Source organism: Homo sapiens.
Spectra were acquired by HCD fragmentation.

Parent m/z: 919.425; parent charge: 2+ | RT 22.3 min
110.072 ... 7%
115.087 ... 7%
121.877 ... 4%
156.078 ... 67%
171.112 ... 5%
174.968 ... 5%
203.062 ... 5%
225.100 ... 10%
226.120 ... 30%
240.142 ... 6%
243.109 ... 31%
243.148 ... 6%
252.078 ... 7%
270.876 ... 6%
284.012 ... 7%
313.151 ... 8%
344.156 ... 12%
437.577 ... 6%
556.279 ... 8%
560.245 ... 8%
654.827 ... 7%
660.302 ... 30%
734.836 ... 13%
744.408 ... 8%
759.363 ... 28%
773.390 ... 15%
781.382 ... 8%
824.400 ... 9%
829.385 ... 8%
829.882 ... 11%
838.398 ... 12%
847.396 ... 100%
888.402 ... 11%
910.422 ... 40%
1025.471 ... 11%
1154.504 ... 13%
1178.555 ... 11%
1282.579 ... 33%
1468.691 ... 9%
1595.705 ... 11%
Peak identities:
m/z 156.078: y1 +H
m/z 243.109: y2 +S
m/z 344.156: y3 +T
m/z 660.302: y6 +TSQ
m/z 759.363: y7 +V
m/z 888.402: y8 +E
m/z 1025.471: y9 +H
m/z 1154.504: y10 +E
m/z 1282.579: y11 +Q
m/z 1468.691: y13 +SV
m/z 734.836: y13 2+
m/z 847.396: y15 2+ +PQ
m/z 556.279: b6
m/z 1178.555: b11
m/z 1595.705: b15
m/z 225.100: y2-H2O
m/z 838.398: y15-H2O 2+
m/z 910.422: precursor-H2O 2+
m/z 226.120: internal PQ
m/z 313.151: internal SPQ
m/z 110.072: immonium H
Putative peptide: GSPQSVQEHEVTSQTSH (firm, 99%)
Modified residues: none
Theoretical neutral mass: 1836.8238 Da
Explained intensity: 78%
Cleavages seen: 11 of 16
Protein's organism: Homo sapiens
Precursor neutral mass: 1836.835 Da